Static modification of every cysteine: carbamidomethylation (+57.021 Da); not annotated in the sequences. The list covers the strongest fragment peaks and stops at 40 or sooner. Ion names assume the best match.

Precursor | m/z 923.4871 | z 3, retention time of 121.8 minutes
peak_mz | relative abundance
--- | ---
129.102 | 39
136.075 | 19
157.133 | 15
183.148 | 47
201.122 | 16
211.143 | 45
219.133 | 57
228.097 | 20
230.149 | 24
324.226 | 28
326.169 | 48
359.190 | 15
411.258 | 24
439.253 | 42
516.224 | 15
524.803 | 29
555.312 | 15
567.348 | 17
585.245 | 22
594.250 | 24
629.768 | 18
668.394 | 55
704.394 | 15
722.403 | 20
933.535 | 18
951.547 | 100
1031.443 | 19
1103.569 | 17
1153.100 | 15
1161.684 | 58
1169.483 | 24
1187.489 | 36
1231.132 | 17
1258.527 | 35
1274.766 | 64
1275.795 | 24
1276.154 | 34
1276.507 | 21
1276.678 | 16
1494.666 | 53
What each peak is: 183.148 (int PL-CO), 201.122 (y2-H2O+), 211.143 (int PL), 219.133 (y2+), 230.149 (b2+), 324.226 (int PIL), 326.169 (int PLD), 359.190 (y4-H2O+), 439.253 (int PLDI), 524.803 (b10++), 555.312 (b5+), 668.394 (b6+), 933.535 (b9-H2O+), 951.547 (b9+), 1103.569 (b20++), 1153.100 (b21++), 1161.684 (b11+), 1231.132 (b23-H2O++), 1274.766 (b12+), 1494.666 (y14+)
Best match: TKPLDIPSVPILPMDTSRDEVSSALS - 90%
PTMs: none
Elemental formula: C120H202N30O42S
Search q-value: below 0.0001

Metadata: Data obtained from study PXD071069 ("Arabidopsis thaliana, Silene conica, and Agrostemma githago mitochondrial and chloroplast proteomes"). Experimental condition: organism: Arabidopsis thaliana; strain: Col-0; material: purified chloroplasts from rosette leaves; time: about 9 weeks after sowing; medium: potting mix, short day (10 h light); extract: PreOmics iST lysis, S-trap tryptic digest. The sample was digested using trypsin. The fragmentation method was HCD, and the measurements were made on Q Exactive HF.